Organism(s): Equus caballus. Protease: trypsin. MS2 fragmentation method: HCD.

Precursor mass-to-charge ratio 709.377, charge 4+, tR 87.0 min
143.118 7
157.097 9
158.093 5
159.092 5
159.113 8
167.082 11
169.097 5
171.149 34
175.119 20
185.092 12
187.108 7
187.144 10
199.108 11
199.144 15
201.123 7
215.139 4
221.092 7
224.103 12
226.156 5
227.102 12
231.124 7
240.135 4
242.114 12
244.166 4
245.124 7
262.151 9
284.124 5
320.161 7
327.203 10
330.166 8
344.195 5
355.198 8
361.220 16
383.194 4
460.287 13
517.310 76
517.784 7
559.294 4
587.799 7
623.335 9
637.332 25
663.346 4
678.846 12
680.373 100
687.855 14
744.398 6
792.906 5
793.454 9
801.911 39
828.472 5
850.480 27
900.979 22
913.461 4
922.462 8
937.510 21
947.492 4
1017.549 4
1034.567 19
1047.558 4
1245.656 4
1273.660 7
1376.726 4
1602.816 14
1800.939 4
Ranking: {"VVPEGVKRESYAGVTLDPSGIYGVVSR": "good, 90%"}
Chemical formula: C126H204N34O40 | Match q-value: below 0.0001 | From protein: Complement C5 (C5, A0A9L0RMF3) | Precursor neutral mass: 2833.479 Da
What each peak is: y1 at 175.119, y2 at 262.151, y3 at 361.220, y4 at 460.287, y5 at 517.310, y6 at 680.373, y7 at 793.454, y8 at 850.480, y9 at 937.510, y10 at 1034.567, y10^2 at 517.784, b2 at 199.144, b17 at 1800.939, b17^2 at 900.979, y1-NH3 at 158.093, y2-NH3 at 245.124, y3-NH3 at 344.195, y6-NH3 at 663.346, y12-NH3 at 1245.656, a2 at 171.149, GV internal at 157.097, VS-CO internal at 159.113, PS-H2O internal at 167.082, VS-H2O internal at 169.097, PS internal at 185.092, VS internal at 187.108, TL-CO internal at 187.144, PE-CO internal at 199.108, VT internal at 201.123, TL internal at 215.139, YG internal at 221.092, PSG-H2O internal at 224.103, PE internal at 227.102, PSG internal at 242.114, PEG internal at 284.124, YGV internal at 320.161, TLD internal at 330.166, PSGI internal at 355.198, VPEG internal at 383.194